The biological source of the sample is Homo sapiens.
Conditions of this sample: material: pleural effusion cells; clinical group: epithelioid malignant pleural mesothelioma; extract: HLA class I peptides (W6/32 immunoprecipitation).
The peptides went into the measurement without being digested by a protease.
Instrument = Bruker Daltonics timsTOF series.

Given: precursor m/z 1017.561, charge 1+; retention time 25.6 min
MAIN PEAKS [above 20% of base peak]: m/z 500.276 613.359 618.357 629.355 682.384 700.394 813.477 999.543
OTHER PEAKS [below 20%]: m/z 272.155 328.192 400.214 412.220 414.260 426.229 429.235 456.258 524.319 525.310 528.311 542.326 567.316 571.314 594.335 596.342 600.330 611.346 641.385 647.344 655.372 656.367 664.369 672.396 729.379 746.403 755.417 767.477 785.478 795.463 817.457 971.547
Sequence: SIAQKTAIW (high, 99%)
Modifications: none
Share of listed intensity explained: 71%
From protein: Anaphase-promoting complex subunit 5 (ANAPC5, Q9UJX4)
Protein positions: 421-429
Order not fixed by the main ion series: S1-I2
Explained peaks:
  272.155 b3
  328.192 internal AQK
  400.214 b4
  528.311 b5
  611.346 b6-H2O
  618.357 y5
  629.355 b6
  672.396 a7
  682.384 b7-H2O
  700.394 b7
  729.379 y6-NH3
  746.403 y6
  785.478 a8
  795.463 b8-H2O
  813.477 b8
  817.457 y7
  999.543 parent-H2O